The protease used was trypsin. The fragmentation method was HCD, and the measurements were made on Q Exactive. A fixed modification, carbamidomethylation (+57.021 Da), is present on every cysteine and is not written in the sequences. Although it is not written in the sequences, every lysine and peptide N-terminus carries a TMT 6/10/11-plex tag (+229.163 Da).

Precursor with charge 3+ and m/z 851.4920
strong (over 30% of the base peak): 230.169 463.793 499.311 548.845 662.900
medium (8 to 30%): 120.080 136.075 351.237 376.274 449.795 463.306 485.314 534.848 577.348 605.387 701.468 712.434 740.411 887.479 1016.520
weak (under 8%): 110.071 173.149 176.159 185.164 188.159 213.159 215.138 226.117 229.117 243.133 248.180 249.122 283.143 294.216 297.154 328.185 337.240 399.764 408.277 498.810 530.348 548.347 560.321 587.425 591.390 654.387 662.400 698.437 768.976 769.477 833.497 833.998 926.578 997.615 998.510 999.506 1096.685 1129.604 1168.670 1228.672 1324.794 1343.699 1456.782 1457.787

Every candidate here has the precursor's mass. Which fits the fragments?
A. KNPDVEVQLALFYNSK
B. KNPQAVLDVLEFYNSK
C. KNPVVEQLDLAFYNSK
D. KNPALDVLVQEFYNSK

Result: B, KNPQAVLDVLEFYNSK.

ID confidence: 0.99
Peak annotations: 120.080 (imm F); 136.075 (imm Y); 185.164 (internal-VL-CO); 213.159 (internal-VL); 215.138 (internal-LE-CO); 226.117 (internal-PQ); 229.117 (internal-LD); 230.169 (intact tag); 243.133 (internal-LE); 294.216 (b1^2); 297.154 (internal-PQA); 328.185 (internal-VLD); 351.237 (b2^2); 376.274 (y1); 399.764 (b3^2); 463.306 (y2); 463.793 (b4^2); 499.311 (b5^2); 548.845 (b6^2); 560.321 (y3-NH3); 577.348 (y3); 587.425 (b1); 605.387 (b7^2); 654.387 (b8-NH3^2); 662.900 (b8^2); 701.468 (b2); 712.434 (b9^2); 740.411 (y4); 768.976 (b10^2); 769.477 (b10^2 isotope); 833.497 (b11^2); 833.998 (b11^2 isotope); 887.479 (y5); 926.578 (b4); 997.615 (b5); 998.510 (y6-H2O); 999.506 (y6-H2O isotope); 1016.520 (y6); 1096.685 (b6); 1129.604 (y7); 1228.672 (y8); 1324.794 (b8); 1343.699 (y9); 1456.782 (y10); 1457.787 (y10 isotope)